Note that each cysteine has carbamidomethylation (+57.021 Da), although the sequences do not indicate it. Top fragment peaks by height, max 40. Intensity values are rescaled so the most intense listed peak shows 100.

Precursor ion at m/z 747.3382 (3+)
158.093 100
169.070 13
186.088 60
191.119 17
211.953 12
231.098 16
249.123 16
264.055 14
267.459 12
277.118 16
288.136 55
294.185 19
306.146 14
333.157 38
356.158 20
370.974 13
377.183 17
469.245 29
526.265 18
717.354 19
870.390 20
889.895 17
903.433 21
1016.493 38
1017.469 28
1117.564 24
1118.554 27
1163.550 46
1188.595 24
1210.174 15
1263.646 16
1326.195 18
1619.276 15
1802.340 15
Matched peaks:
| m/z | ion |
|---|---|
| 294.185 | y2+ +FK |
| 1016.493 | y8+ |
| 1163.550 | y9+ +F |
| 717.354 | y12++ +GNV |
| 889.895 | y15++ +TED |
| 186.088 | b2+ +NA |
| 333.157 | b3+ +F |
| 158.093 | a2+ |
| 231.098 | internal ET |
| 249.123 | internal FE-CO |
| 277.118 | internal FE |
Potential peptides:
1. NAFETEDGNVFEQNHDVFK 90%
Modifications: none | Theoretical neutral mass: 2238.9818 Da | Share of listed intensity explained: 46% | Cleavages seen: 7 of 18 | Observed mass: 2238.993 Da

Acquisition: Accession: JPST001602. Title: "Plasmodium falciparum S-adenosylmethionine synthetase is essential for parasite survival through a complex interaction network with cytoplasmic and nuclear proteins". Recorded for this sample: organism: Plasmodium falciparum; strain: NF54; extract: streptavidin pull-down of biotinylated proteins; method: nanoLC-MS/MS Orbitrap Exploris 480 DDA positive mode. Proteins were subjected to digestion with trypsin. Note that fragmentation was by HCD.